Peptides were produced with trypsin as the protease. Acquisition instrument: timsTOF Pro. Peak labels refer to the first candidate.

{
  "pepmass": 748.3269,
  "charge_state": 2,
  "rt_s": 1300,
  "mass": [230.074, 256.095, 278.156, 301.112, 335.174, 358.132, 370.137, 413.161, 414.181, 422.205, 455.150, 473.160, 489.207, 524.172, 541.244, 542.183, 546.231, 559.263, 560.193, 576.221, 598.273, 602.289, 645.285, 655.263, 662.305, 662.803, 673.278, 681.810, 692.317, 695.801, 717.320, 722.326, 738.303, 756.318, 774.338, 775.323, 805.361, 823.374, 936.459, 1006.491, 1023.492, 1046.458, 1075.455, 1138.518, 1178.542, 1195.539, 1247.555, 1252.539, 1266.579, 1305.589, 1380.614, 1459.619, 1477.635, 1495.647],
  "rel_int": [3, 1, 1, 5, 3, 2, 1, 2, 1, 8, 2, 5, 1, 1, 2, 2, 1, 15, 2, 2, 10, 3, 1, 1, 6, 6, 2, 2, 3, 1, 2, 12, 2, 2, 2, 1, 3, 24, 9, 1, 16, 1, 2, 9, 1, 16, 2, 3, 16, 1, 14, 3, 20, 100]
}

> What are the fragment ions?
y2 278.16, y3 335.17, y4 422.21, y5 559.26, y6 722.33, y7 823.37, y8 936.46, y9 1023.49, y10 1138.52, y11 1195.54, y11(2+) 598.27, y12 1266.58, y13(2+) 662.31, y14 1380.61, b3 230.07, b4 301.11, b5 358.13, b6 473.16, b7 560.19, b8 673.28, y7-H2O 805.36, y13-H2O 1305.59, y14-H2O(2+) 681.81, b6-H2O 455.15, b7-H2O 542.18, b8-H2O 655.26, b9-H2O 756.32, a8 645.29, precursor 1495.65, internal-HSGM 413.16, internal-TYHS 489.21, y13(2+)+i 662.80

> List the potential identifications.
{"DGGAGDSLTYHSGMK": "99%"}

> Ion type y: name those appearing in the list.
y2, y3, y4, y5, y6, y7, y8, y9, y10, y11, y12, y13 and y14.

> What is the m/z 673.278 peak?
The ion at m/z 673.278 is b8, corresponding to the first 8 residues (DGGAGDSL), charge 1+.